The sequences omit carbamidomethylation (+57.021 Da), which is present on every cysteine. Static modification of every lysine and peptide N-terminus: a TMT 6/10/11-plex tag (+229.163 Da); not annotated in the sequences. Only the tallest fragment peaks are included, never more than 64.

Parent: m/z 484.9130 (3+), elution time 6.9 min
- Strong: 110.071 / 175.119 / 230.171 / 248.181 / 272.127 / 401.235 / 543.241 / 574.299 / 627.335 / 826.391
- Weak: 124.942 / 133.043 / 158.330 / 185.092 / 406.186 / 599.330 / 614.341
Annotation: 110.071 immonium H; 133.043 immonium C(cam); 175.119 y1; 185.092 PS internal; 230.171 whole tag; 272.127 y4^2+; 401.235 b2; 406.186 y3; 543.241 y4; 627.335 b4; 826.391 y7
Top hit: GNPEPSVHCAR
P(correct): 99%
Mods: only the fixed ones
Molecular formula: C57[13C]4H98N19[15N]O19S
Monoisotopic mass: 1451.7142 Da
Mass error: +2.0 ppm
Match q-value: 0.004
Protein match: Intercellular adhesion molecule 5 (ICAM5, Q9UMF0)
Neutral mass: 1451.717 Da
Residues whose order the peaks leave open: G1-N2, P3-E4, P5-V7, C9-A10

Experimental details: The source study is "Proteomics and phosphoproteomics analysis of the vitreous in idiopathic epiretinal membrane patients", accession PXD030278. The sample was obtained from Homo sapiens. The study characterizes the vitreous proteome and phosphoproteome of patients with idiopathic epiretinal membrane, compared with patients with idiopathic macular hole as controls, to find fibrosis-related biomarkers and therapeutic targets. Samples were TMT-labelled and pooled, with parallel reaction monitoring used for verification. Sample conditions: material: vitreous humor. Digestion was done with trypsin. Fragmentation was carried out by HCD, with Orbitrap Exploris 480 as the instrument.